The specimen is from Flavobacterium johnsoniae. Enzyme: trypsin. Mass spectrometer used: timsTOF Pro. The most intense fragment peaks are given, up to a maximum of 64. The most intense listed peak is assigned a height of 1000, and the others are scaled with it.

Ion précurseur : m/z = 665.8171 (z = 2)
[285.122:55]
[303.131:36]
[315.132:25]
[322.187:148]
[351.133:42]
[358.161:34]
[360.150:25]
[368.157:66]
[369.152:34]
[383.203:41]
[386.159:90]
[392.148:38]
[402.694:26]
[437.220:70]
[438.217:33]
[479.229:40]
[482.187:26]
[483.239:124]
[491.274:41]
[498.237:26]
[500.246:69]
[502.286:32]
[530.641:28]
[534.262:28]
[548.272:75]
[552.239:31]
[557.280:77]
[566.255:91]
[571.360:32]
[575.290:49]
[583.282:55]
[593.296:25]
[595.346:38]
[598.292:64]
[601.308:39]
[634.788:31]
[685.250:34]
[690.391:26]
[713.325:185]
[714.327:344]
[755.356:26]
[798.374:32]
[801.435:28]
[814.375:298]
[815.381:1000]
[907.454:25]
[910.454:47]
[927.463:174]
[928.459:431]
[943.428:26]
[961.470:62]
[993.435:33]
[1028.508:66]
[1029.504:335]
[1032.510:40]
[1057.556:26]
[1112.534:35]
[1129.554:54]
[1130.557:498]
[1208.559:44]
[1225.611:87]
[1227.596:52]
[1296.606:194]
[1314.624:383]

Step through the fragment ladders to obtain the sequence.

The precursor appears at m/z 665.8171 with charge 2+; its neutral mass is 1329.620 Da.

y series, C-terminal residue first, counted from water plus a proton (19.018):
y2 322.187: +303.169 = a gap consistent with F + R
y3 437.220: +115.033 = D
y4 566.255: +129.035 = E
y5 713.325: +147.070 = F
y6 814.375: +101.050 = T
y7 927.463: +113.088 = L/I
y8 1028.508: +101.045 = T
y9 1129.554: +101.046 = T
The last y ion falls 201.07 short of MH+, which corresponds to a gap consistent with N + S

These singly charged ions give only part of the sequence: [gap 201.07]TTLTFED[gap 303.169]. I and L are not distinguished.

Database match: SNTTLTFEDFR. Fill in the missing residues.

- SN: calculated 201.075, observed 201.07
- FR: calculated 303.170, observed 303.169
The peptide's calculated mass is 1329.620 Da.

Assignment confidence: 0.99
Peaks accounted for: 285.122 -> b3-H2O; 303.131 -> b3; 322.187 -> y2; 437.220 -> y3; 566.255 -> y4; 713.325 -> y5; 814.375 -> y6; 927.463 -> y7; 1028.508 -> y8; 1112.534 -> y9-NH3; 1129.554 -> y9